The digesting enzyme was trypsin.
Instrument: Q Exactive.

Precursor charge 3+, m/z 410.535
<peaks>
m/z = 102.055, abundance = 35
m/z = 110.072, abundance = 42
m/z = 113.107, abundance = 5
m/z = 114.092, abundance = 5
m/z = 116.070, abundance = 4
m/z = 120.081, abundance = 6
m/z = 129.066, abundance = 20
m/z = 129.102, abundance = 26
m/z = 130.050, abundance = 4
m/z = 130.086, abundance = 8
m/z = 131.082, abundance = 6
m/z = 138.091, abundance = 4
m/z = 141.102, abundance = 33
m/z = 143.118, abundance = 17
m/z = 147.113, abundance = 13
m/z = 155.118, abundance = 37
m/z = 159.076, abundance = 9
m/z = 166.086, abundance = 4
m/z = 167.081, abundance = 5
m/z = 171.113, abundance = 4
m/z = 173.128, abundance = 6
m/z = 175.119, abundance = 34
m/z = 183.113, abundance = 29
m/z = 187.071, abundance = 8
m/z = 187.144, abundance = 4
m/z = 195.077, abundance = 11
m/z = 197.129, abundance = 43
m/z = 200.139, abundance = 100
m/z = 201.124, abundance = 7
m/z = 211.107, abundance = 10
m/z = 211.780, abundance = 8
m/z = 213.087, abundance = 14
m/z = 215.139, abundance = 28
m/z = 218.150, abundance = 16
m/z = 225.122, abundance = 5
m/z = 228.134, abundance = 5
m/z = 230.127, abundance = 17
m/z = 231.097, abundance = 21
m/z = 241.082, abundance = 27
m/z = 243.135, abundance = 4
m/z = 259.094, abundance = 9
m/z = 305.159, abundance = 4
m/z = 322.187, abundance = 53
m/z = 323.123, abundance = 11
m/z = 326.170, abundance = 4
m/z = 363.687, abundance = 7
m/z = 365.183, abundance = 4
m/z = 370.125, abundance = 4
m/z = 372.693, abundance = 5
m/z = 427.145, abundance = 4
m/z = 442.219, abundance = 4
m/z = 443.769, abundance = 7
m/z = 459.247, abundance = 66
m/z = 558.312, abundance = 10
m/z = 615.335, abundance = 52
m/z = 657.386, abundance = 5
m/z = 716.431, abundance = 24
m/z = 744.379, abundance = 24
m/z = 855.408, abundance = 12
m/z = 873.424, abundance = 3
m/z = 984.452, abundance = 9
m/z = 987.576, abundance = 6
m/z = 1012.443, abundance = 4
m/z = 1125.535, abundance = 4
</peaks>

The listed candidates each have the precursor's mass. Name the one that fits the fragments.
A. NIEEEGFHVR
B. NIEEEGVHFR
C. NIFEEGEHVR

B: NIEEEGVHFR. Matched ions (b and y): 7 for A, 10 for B and 4 for C.

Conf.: high, 99%
Peaks accounted for:
  102.055 Imm-E
  110.072 Imm-H
  120.081 Imm-F
  159.076 int EG-CO
  175.119 y1
  187.071 int EG
  200.139 a2
  211.107 b2-NH3
  215.139 int IE-CO
  225.122 int IE-H2O
  228.134 b2
  230.127 y3++
  231.097 int EE-CO
  241.082 int EE-H2O
  243.135 int IE
  259.094 int EE
  305.159 y2-NH3
  322.187 y2
  363.687 y6-H2O++
  372.693 y6++
  442.219 y3-NH3
  459.247 y3
  558.312 y4
  615.335 y5
  744.379 y6
  855.408 y7-H2O
  873.424 y7
  984.452 y8-H2O